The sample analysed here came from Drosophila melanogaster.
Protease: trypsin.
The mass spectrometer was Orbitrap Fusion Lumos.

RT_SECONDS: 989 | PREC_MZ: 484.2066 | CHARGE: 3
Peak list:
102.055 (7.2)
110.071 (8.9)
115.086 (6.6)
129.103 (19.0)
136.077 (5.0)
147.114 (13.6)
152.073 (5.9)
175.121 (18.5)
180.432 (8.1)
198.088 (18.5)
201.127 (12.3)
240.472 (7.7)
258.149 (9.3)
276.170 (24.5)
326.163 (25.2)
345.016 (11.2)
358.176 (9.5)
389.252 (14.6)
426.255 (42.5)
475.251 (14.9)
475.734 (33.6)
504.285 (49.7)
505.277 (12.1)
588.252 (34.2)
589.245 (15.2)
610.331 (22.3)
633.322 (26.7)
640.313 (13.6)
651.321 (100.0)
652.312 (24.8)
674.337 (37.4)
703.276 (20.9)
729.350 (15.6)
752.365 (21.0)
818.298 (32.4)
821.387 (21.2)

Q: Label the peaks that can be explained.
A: {"y1 +R": 175.121, "y2 +T": 276.170, "y3 +L": 389.252, "y4 +D": 504.285, "y5 +E": 633.322, "b5": 588.252, "b6 +D": 703.276, "b7 +D": 818.298, "Imm-E": 102.055}

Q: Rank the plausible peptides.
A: SRNDDDDEDLTR, 99%

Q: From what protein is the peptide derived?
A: Brahma associated protein 155 kDa (mor, Q9VF03), residues 335 to 346.